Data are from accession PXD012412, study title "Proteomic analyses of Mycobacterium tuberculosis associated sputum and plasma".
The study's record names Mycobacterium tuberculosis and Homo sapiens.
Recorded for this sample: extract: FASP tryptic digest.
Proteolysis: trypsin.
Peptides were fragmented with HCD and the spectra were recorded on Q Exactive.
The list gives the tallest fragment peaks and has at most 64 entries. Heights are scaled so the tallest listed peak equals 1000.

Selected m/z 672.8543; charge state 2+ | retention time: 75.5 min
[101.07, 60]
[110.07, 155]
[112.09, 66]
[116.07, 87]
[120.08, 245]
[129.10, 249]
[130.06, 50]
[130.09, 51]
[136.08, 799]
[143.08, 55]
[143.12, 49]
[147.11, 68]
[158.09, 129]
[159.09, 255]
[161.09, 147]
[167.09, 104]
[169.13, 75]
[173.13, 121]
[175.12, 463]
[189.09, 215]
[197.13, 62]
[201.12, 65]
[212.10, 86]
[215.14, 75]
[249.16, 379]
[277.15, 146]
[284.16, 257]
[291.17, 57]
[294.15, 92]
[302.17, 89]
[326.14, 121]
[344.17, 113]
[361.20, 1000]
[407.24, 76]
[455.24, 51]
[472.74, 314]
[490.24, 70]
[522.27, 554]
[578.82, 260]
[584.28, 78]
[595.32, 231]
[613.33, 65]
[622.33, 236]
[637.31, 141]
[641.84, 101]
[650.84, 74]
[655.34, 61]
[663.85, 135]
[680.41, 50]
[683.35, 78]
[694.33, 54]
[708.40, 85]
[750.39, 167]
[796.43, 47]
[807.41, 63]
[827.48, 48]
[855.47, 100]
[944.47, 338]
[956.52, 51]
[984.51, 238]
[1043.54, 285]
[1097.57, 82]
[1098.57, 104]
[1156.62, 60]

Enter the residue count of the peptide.
It has 10 residues.

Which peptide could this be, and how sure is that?
TSIVH(+57.02)LFEWR (0.90)

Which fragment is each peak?
361.20 (y2); 522.27 (y7++); 175.12 (y1); 944.47 (y6); 472.74 (y6++); 1043.54 (y7); 578.82 (y8++); 284.16 (b3-H2O); 159.09 (Imm-W); 120.08 (Imm-F); 984.51 (b8); 622.33 (y9++); 595.32 (b5); 189.09 (b2); 750.39 (y5); 110.07 (Imm-H); 161.09 (a2); 637.31 (y4); 663.85 (prec-H2O++); 158.09 (y1-NH3); 173.13 (SI-CO internal); 344.17 (y2-NH3); 855.47 (b7); 294.15 (VH(+57.02) internal); 302.17 (b3); 708.40 (b6); 584.28 (H(+57.02)LFE internal); 407.24 (IVH(+57.02) internal); 490.24 (y3); 112.09 (Imm-R-NH3); 613.33 (y9-H2O++); 201.12 (SI internal); 1156.62 (y8); 455.24 (H(+57.02)LF internal); 956.52 (a8); 680.41 (a6); 827.48 (a7)